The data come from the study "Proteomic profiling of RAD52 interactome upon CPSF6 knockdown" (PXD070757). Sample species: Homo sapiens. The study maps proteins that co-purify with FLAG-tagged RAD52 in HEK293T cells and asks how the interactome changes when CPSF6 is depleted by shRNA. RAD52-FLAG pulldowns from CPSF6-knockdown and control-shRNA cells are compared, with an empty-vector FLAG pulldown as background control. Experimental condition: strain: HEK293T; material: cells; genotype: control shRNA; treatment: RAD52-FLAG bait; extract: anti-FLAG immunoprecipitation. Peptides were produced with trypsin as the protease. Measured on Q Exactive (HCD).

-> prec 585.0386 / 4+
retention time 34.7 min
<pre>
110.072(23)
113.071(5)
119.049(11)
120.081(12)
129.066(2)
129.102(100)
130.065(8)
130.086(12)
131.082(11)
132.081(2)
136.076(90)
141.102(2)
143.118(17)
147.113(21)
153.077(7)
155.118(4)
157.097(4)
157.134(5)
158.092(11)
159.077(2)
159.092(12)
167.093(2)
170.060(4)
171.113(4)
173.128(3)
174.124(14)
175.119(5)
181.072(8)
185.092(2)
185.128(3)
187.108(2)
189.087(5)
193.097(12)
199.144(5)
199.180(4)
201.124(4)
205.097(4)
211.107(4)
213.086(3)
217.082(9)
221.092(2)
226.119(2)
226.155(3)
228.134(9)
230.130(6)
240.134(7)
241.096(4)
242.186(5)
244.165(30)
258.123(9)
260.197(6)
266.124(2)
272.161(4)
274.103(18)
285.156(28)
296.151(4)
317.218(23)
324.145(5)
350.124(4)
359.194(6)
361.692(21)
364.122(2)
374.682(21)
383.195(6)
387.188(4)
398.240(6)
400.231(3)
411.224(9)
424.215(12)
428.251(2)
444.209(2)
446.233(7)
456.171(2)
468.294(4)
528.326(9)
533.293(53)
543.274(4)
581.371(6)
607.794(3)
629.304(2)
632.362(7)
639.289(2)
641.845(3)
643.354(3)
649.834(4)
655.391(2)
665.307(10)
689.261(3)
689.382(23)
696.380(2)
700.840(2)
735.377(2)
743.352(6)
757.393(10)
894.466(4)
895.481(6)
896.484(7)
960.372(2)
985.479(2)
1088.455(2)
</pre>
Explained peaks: 147.113 is y1 +K, 260.197 is y2 +L, 317.218 is y3 +G, 533.293 is y5 +SE, 632.362 is y6 +V, 689.382 is y7 +G, 157.097 is b1 +(cam)-V, 285.156 is b2 +Q, 398.240 is b3 +L, 543.274 is b9++, 607.794 is b10++ +E, 665.307 is b11++ +D, 743.352 is b13++ +VG, 130.086 is y1-NH3, 242.186 is y2-H2O, 428.251 is y4-H2O, 446.233 is y9-H2O++, 129.102 is a1, 143.118 is internal GL-CO, 171.113 is internal GL, 187.108 is internal VS, 189.087 is internal SE-CO, 193.097 is internal GY-CO, 217.082 is internal SE, 221.092 is internal GY, 274.103 is internal SEG, 387.188 is internal SEGL, 110.072 is immonium H, 136.076 is immonium Y
Best hit: (cam)-VQLKDGSYHEDVGYGVSEGLK, moderate, 70%
Observed mass: 2336.125 Da